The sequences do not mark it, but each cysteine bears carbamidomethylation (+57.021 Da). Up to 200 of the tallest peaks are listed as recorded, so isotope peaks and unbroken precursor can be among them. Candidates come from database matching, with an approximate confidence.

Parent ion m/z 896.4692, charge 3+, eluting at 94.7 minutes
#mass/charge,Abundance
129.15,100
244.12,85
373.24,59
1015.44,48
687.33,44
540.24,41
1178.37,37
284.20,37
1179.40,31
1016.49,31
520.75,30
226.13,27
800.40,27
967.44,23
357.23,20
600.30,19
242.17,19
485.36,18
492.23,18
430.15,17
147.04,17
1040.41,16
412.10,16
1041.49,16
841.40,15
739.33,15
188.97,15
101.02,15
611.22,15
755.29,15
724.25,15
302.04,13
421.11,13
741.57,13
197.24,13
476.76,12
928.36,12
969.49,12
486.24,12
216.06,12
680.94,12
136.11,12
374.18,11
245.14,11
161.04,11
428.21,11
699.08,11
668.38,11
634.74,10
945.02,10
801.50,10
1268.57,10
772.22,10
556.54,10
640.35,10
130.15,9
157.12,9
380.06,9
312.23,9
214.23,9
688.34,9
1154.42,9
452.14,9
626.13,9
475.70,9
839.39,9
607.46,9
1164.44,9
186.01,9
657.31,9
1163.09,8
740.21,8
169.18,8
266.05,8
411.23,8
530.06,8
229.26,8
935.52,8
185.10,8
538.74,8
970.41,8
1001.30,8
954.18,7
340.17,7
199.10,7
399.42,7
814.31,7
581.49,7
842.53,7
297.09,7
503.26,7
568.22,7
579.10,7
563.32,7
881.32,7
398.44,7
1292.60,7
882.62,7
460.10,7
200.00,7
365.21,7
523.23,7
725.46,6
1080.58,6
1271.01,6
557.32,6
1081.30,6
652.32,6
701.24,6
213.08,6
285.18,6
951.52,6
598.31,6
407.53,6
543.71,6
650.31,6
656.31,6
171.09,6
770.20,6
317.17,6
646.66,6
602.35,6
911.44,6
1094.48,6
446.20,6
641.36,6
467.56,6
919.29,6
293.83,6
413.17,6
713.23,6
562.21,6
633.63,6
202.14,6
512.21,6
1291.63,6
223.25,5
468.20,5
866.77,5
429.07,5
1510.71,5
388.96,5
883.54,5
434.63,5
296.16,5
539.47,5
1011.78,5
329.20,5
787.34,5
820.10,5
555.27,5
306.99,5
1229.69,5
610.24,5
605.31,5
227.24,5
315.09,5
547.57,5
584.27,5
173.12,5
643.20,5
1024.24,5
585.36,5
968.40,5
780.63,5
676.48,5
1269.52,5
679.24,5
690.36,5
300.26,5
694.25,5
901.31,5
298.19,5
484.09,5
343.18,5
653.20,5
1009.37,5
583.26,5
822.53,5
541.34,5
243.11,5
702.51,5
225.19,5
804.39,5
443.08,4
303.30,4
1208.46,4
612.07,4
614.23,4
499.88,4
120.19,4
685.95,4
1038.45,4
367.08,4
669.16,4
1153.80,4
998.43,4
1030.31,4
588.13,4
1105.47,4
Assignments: nothing assigned
Top hit: no peptide assigned
Neutral mass: 2686.386 Da

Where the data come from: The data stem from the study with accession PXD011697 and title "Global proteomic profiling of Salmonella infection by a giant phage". In terms of species, the sample is from Salmonella phage SPN3US. Protease: trypsin. Spectra were acquired on Orbitrap Fusion Lumos. The fragment scans are low resolution (about ±0.5 m/z).